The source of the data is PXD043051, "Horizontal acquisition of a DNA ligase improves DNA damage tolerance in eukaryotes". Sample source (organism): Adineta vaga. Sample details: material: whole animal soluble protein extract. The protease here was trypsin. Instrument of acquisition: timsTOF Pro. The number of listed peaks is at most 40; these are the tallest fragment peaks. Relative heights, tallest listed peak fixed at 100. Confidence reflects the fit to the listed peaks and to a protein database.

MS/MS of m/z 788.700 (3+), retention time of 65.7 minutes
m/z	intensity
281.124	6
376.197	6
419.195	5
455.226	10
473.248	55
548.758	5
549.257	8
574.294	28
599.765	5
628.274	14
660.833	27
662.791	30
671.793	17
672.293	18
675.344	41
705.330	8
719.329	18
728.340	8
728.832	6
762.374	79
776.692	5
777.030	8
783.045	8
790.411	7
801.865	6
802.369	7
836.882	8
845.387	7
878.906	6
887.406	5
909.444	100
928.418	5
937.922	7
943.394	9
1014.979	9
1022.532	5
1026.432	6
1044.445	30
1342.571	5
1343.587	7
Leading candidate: DMPLHYGETPGGSIFSTTPGGSR (99%)
Modified residues: none
Theoretical neutral mass: 2363.0852 Da
Neutral mass: 2363.078 Da
Peak identities: y4 = 376.197, y9^2+ = 455.226, y5 = 473.248, y6 = 574.294, b11^2+ = 599.765, b12^2+ = 628.274, y14^2+ = 660.833, b13-18^2+ = 662.791, b13^2+ = 671.793, b13^2+ iso1 = 672.293, y7 = 675.344, b14-18^2+ = 719.329, b14^2+ = 728.340, y8 = 762.374, b15^2+ = 801.865, b15^2+ iso1 = 802.369, b16^2+ = 845.387, y9 = 909.444, b8 = 943.394, y10 = 1022.532, b9-18 = 1026.432, b9 = 1044.445, b13 = 1342.571